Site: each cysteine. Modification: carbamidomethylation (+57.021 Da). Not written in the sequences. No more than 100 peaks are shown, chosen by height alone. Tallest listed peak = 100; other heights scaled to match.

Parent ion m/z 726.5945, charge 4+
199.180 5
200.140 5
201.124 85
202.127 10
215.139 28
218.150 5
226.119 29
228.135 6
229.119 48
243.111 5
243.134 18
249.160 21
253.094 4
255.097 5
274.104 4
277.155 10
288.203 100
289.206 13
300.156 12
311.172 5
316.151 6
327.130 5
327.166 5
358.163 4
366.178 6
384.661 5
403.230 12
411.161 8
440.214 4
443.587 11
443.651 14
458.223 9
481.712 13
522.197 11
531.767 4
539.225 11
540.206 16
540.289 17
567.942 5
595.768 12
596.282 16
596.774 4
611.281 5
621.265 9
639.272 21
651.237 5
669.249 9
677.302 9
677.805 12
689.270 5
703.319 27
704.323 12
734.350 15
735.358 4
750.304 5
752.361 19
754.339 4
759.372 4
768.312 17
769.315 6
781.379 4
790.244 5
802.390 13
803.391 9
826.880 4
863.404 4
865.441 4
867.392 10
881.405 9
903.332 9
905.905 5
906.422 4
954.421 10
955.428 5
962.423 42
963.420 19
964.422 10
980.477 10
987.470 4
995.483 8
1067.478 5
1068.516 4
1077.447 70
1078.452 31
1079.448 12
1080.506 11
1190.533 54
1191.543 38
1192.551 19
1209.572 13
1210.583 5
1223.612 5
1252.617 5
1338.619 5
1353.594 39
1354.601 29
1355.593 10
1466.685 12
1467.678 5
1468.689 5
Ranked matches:
* VEESGEHVILGTGELYLDCVM(diox)HDLR | 90%
PTMs: dioxidation on M21; Monoisotopic mass: 2902.3477 Da; Precursor error: +0.4 ppm; Cleavages seen: 17 of 24; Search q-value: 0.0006; Source protein: 116 kDa U5 small nuclear ribonucleoprotein component (EFTUD2, Q15029); Protein positions: 621-645; Species: Homo sapiens
Assigned peaks:
201.124  a2
202.127  a2 iso1
215.139  internal EL-CO
229.119  b2
243.134  internal EL
249.160  internal LY-CO
253.094  internal HD
274.104  internal ESG
277.155  internal LY
288.203  y2
289.206  y2 iso1
300.156  internal GEL
358.163  b3
366.178  internal EHV
384.661  b7++
403.230  y3
411.161  internal SGEH
481.712  y7++
539.225  y8++
540.289  y4
595.768  y9++
677.302  y10++
677.805  y10++ iso1
703.319  y5
704.323  y5 iso1
750.304  b7-H2O
768.312  b7
769.315  b7 iso1
802.390  y6
803.391  y6 iso1
826.880  y13++
867.392  b8
905.905  y15++
962.423  y7
963.420  y7 iso1
964.422  y7 iso2
980.477  b9
1068.516  y18++
1077.447  y8
1078.452  y8 iso1
1079.448  y8 iso2
1190.533  y9
1191.543  y9 iso1
1192.551  y9 iso2
1353.594  y10
1354.601  y10 iso1
1355.593  y10 iso2
1466.685  y11
1467.678  y11 iso1
1468.689  y11 iso2

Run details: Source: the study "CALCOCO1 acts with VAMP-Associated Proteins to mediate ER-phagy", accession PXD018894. Organism(s): Homo sapiens. Conditions of this sample: strain: Flp-In T-REx HEK293; material: cell lysate; genotype: stable expression of EGFP-CALCOCO1; treatment: bait: EGFP-CALCOCO1; extract: GFP immunoprecipitate. Digestion: trypsin. Spectra from Q Exactive, fragmentation method HCD.